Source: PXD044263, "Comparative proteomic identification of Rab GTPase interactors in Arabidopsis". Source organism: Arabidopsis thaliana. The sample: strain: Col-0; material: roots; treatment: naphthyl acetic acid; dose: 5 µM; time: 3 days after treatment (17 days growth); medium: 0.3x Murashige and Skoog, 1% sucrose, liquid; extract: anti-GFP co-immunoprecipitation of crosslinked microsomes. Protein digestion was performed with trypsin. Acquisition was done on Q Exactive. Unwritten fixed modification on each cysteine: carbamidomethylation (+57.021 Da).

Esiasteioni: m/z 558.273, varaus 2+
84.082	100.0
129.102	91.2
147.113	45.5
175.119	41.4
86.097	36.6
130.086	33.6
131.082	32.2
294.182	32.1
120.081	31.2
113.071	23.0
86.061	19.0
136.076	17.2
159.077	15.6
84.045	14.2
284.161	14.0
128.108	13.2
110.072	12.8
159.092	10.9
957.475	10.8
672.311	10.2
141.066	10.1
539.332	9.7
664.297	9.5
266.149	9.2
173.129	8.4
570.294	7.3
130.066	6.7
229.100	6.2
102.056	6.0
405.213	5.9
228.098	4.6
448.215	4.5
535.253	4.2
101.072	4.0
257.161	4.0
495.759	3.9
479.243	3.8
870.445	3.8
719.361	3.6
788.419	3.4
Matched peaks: y1 (147.113) | y2 (294.182) | y4 (570.294) | y7 (870.445) | y8 (957.475) | y8++ (479.243) | b2 (159.077) | y1-H2O (129.102) | y1-NH3 (130.086) | y3-H2O (405.213) | b2-H2O (141.066) | b3-H2O (228.098) | a2 (131.082) | imm E-H2O (84.045) | imm K-NH3 (84.082) | imm E (102.056) | imm F (120.081)
Likeliest peptide: GTSGDKFEFK, confident, 99%
Mods: none | Molecular formula: C50H74N12O17 | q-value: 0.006 | Precursor neutral mass: 1114.531 Da